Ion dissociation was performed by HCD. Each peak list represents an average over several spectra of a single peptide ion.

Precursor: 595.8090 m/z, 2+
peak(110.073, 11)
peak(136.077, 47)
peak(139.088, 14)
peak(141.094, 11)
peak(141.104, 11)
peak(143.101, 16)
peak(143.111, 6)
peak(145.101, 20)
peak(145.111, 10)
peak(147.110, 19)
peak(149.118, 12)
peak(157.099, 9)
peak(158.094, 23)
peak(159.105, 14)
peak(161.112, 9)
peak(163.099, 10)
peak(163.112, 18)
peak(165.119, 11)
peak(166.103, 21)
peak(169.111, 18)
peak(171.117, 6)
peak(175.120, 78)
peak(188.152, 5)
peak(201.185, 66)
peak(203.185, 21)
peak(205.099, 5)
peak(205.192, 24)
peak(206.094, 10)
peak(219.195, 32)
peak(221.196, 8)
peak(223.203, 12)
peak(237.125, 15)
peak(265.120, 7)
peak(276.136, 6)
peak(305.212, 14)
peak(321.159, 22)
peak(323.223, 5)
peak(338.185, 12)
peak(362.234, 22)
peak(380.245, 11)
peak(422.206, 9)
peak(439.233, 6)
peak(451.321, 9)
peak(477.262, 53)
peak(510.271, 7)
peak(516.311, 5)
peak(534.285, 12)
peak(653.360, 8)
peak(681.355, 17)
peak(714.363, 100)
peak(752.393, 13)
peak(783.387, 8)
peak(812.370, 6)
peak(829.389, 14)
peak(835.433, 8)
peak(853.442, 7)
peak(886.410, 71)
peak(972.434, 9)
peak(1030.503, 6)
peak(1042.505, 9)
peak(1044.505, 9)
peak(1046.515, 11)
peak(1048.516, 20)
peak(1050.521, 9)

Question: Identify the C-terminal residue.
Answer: R, arginine.

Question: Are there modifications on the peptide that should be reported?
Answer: Yes, record an iTRAQ 8-plex tag on the N-terminus and deamidation on N2.

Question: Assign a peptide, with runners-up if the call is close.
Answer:
#1 (+304.21)-GN(+0.98)GFATYR (99%)

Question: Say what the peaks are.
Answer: y6 (714.363), y1 (175.120), b2 (477.262), imm(Y) (136.077), y1-NH3 (158.094), b1 (362.234), y2-NH3 (321.159), b4 (681.355), int. TY-CO (237.125), y7 (829.389), tag ion (305.212), b5 (752.393), b3 (534.285), y2 (338.185), y3-NH3 (422.206), a4 (653.360), b6-H2O (835.433), int. TY (265.120), y4 (510.271), b6 (853.442), int. GFA (276.136), y7-NH3 (812.370), y3 (439.233), int. GF (205.099)

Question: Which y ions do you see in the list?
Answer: y1, y2, y3, y4, y6 and y7.

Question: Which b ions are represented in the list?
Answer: b1, b2, b3, b4, b5 and b6.

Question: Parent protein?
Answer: Outer membrane porin C (ompC, P06996), residues 146 to 153.